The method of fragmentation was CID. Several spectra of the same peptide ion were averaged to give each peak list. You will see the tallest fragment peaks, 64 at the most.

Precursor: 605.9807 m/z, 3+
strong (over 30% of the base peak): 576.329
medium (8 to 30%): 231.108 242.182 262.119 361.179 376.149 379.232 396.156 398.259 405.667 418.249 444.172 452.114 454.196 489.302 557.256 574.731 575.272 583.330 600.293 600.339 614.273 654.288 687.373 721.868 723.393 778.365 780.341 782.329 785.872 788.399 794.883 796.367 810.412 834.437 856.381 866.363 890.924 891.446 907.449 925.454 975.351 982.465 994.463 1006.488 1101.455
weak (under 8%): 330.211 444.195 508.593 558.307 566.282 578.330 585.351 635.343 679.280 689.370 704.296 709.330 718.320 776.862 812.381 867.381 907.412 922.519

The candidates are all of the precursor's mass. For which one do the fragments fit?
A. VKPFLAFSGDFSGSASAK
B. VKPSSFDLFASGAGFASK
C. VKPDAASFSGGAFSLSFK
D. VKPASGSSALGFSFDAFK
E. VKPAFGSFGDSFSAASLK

Best fit: E
b and y ions matched: 1 for A, 1 for B, 1 for C, 1 for D and 12 for E.

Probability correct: 99%
Peak assignments: y4 418.249; y5 489.302; y6 576.329; y7 723.393; y8 810.412; y9 925.454; y10 982.465; y16^2 794.883; b6 600.339; b7 687.373; b8 834.437; b9 891.446; b10 1006.488; y2-H2O 242.182; y6-H2O 558.307; y9-H2O 907.449; y16-H2O^2 785.872; b4-NH3 379.232; b6-NH3 583.330; parent-NH3^3 600.293